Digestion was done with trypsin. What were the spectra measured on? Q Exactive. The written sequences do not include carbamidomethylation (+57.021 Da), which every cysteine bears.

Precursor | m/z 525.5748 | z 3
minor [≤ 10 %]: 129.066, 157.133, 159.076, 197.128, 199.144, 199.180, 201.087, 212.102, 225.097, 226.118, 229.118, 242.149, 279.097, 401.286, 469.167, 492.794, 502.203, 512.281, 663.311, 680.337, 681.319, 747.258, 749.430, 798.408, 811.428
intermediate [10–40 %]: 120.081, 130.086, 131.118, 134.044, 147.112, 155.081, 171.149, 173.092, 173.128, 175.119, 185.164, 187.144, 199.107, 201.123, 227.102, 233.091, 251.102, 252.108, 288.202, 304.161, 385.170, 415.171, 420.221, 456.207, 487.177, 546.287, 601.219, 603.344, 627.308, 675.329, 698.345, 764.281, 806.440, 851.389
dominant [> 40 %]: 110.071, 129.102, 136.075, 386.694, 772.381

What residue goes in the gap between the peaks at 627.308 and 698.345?
Between the peaks lies a gap of 71.037, matching alanine (A), for which the residue mass is 71.037.

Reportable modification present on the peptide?
No, none to report.

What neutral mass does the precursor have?
1573.703 Da, i.e. (m/z − 1.00728) × 3.

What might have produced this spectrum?
KNPTADALYNHSED
Match confidence: almost certain, 99%
Other possibilities: none found

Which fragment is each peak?
y1+ = 134.044 | y4+ = 487.177 | y5+ = 601.219 | y6+ = 764.281 | b5+ = 512.281 | b6+ = 627.308 | b7+ = 698.345 | b8+ = 811.428 | y4-H2O+ = 469.167 | y6-NH3+ = 747.258 | b2-NH3+ = 226.118 | b7-H2O+ = 680.337 | b7-NH3+ = 681.319 | internal PTAD = 385.170 | internal YNH = 415.171 | internal PTADA = 456.207 | internal YNHS = 502.203 | imm(H) = 110.071 | imm(Y) = 136.075

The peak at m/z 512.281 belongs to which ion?
m/z 512.281 is due to b5+, that is, the first 5 residues (KNPTA), charge 1+.

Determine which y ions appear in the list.
y1, y4, y5 and y6.